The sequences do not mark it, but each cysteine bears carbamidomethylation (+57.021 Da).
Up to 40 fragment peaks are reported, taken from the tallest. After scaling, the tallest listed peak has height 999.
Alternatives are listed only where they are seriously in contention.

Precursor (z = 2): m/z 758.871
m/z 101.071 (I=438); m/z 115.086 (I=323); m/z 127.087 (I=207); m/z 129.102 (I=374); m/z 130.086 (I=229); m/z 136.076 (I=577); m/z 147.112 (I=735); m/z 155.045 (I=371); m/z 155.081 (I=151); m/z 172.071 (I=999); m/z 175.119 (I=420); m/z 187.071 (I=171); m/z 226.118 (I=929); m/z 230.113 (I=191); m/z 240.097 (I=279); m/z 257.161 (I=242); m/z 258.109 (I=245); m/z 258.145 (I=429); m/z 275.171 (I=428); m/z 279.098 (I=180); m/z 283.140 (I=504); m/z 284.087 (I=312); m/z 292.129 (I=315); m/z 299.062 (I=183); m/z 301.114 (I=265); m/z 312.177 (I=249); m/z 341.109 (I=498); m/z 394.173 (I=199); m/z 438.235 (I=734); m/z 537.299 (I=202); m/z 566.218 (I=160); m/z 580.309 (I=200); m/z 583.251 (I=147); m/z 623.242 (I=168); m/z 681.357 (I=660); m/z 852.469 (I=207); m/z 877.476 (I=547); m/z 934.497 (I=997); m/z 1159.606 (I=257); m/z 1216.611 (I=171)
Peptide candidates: {"GNEGPQGPVGSVYQK": 0.99}
Chemical formula: C65H101N19O23 | Cleavages seen: 10 of 14 | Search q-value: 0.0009
Peak identities:
y(1)	147.112
y(2)	275.171
y(3)	438.235
y(4)	537.299
y(6)	681.357
y(8)	877.476
y(9)	934.497
y(11)	1159.606
y(11)^2	580.309
b(2)	172.071
b(3)	301.114
b(6)	583.251
y(1)-H2O	129.102
y(1)-NH3	130.086
y(2)-H2O	257.161
y(2)-NH3	258.145
b(2)-NH3	155.045
b(3)-NH3	284.087
b(4)-NH3	341.109
b(6)-NH3	566.218
b(7)-NH3	623.242
internal GP-CO	127.087
internal GP	155.081
internal EG	187.071
internal PQ	226.118
internal GPQ	283.140
internal YQ	292.129
Q immonium	101.071
Y immonium	136.076

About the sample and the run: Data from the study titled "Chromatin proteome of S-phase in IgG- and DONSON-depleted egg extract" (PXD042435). Sample: Xenopus laevis. Experimental condition: material: egg extract replicating chromatin; fraction: band 08. The peptides result from digestion with trypsin. Instrument = Orbitrap Fusion Lumos.